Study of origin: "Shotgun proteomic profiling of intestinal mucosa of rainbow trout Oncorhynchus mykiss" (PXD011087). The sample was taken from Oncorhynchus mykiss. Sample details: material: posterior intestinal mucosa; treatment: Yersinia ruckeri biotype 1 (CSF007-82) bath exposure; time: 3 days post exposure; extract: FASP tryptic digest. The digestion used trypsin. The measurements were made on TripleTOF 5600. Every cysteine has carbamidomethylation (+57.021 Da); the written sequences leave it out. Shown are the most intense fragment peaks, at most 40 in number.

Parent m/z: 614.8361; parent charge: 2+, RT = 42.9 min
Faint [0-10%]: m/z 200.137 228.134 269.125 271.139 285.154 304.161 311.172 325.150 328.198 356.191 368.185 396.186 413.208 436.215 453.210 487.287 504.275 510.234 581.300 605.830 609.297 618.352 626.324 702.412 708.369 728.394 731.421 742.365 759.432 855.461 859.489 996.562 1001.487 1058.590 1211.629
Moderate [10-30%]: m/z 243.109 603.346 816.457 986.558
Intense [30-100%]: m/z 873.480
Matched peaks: 304.16 y2 +ER, 504.28 y4 +SI, 603.35 y5 +V, 702.41 y6 +V, 759.43 y7 +G, 816.46 y8 +G, 873.48 y9 +G, 986.56 y10 +L, 243.11 b3 +AGN, 356.19 b4 +L, 413.21 b5 +G, 626.32 b8 +GGV, 855.46 y9-H2O, 396.19 b5-NH3, 453.21 b6-NH3, 510.23 b7-NH3, 609.30 b8-NH3, 708.37 b9-NH3, 328.20 a4, 605.83 prec-H2O^2, 200.14 internal-NL-CO, 228.13 internal-NL, 271.14 internal-GGGV, 285.15 internal-GNL
Interpretation: AGNLGGGVVSIER - secure
Mods: none
Calculated monoisotopic mass: 1227.6571 Da
Mass error: +0.4 ppm
Matched intensity: 85%
Cleavages seen: 8 of 12